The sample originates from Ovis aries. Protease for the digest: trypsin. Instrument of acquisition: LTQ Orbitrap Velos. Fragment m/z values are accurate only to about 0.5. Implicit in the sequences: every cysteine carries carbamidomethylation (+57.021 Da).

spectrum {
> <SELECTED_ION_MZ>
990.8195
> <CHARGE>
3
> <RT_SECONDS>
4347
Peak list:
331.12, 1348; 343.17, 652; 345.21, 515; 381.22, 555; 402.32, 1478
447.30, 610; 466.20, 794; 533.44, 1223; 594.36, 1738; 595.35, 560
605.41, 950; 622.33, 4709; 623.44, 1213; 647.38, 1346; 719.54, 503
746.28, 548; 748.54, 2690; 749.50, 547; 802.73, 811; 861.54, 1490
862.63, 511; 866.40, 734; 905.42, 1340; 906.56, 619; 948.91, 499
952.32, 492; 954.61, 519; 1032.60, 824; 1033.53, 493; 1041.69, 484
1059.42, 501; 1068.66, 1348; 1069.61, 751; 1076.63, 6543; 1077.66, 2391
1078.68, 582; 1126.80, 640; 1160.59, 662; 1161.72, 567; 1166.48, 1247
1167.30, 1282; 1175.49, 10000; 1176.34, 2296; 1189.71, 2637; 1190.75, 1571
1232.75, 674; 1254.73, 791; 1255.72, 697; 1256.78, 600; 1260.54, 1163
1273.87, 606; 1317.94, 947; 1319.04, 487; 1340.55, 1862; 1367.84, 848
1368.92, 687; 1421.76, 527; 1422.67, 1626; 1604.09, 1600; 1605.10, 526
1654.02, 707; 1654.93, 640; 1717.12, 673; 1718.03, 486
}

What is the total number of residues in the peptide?
The peptide is 26 residues long.

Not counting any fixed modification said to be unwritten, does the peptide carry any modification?
No modification to report.

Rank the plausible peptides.
KYCGIPGEYWLGNDKISQLTNMGPTK
Estimated confidence: 99%

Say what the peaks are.
345.21 y3, 402.32 y4, 533.44 y5, 647.38 y6, 748.54 y7, 861.54 y8, 1076.63 y10, 1189.71 y11, 1317.94 y12, 1604.09 y15, 802.73 y15(2+), 1717.12 y16, 952.32 y17(2+), 1126.80 y20(2+), 1175.49 y21(2+), 1260.54 y23(2+), 1340.55 y24(2+), 1421.76 y25(2+), 622.33 b5, 719.54 b6, 905.42 b8, 1068.66 b9, 1254.73 b10, 1367.84 b11, 1654.02 b14, 605.41 b5-NH3, 594.36 a5, 1166.48 y21-H2O(2+) or y21-NH3(2+), 623.44 b5 isotope, 749.50 y7 isotope, 862.63 y8 isotope, 906.56 b8 isotope, 1069.61 b9 isotope, 1077.66 y10 isotope, 1190.75 y11 isotope, 1255.72 b10 isotope, 1319.04 y12 isotope, 1368.92 b11 isotope, 1605.10 y15 isotope, 1654.93 b14 isotope, 1718.03 y16 isotope

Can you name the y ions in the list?
y3, y4, y5, y6, y7, y8, y10, y11, y12, y15, y16, y17, y20, y21, y23, y24 and y25.

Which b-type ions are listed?
b5, b6, b8, b9, b10, b11 and b14.

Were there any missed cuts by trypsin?
2, on the C-terminal side of K1 and K15.